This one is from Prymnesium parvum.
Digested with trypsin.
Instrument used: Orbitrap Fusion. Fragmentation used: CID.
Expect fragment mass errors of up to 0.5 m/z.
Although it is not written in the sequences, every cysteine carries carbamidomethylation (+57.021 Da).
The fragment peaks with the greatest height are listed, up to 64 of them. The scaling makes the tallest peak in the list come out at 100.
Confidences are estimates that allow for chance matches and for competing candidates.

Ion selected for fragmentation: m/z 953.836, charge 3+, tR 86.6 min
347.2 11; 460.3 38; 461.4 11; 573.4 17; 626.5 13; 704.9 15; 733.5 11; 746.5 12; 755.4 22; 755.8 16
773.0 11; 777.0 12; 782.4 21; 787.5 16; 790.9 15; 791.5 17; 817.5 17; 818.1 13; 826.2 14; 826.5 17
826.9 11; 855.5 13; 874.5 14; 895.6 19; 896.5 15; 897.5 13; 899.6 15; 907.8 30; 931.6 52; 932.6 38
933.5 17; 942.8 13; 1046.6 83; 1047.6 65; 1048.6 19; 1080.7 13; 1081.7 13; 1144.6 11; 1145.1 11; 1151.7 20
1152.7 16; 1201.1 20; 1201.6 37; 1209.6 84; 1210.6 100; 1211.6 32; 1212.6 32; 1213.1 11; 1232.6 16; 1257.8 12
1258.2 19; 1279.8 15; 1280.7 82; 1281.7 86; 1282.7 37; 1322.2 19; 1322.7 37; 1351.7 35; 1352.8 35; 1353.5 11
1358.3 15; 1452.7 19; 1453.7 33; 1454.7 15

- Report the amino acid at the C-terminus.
  Lysine (K)

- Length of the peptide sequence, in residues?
  It contains 28 residues.

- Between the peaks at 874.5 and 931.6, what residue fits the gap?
  The gap equals 57.1 and corresponds to glycine (G), which has a residue mass of 57.0.

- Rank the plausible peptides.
  VAVKPVSTIGQAQQTAAYDGSDVILEAK
Confidence: 99%
Alternatives: nothing close

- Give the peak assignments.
  y3 +EAK at 347.2 | y4 +L at 460.3 | y5 +I at 573.4 | y7 +DV at 787.5 | y8 +S at 874.5 | y9 +G at 931.6 | y10 +D at 1046.6 | y11 +Y at 1209.6 | y12 +A at 1280.7 | y13 +A at 1351.7 | y14 +T at 1452.7 | b9 at 895.6 | b11 +GQ at 1080.7 | b12 +A at 1151.7 | b13 +Q at 1279.8 | b17++ at 826.2 | b18++ +Y at 907.8 | b24++ at 1201.1 | b26++ +LE at 1322.2 | y15++ or b16++ at 790.9 | y4 isotope at 461.4 | y9 isotope at 932.6 | y10 isotope at 1047.6 | b12 isotope at 1152.7 | y13 isotope at 1352.8

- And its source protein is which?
  Chorismate synthase (AB1Y20_021024, A0AB34JKC2), residues 400 to 427.

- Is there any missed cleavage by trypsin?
  No site was missed.

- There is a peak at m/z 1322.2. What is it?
  m/z 1322.2 = b26++; the first 26 residues (VAVKPVSTIGQAQQTAAYDGSDVILE), charge 2+.

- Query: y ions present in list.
  y3, y4, y5, y7, y8, y9, y10, y11, y12, y13 and y14.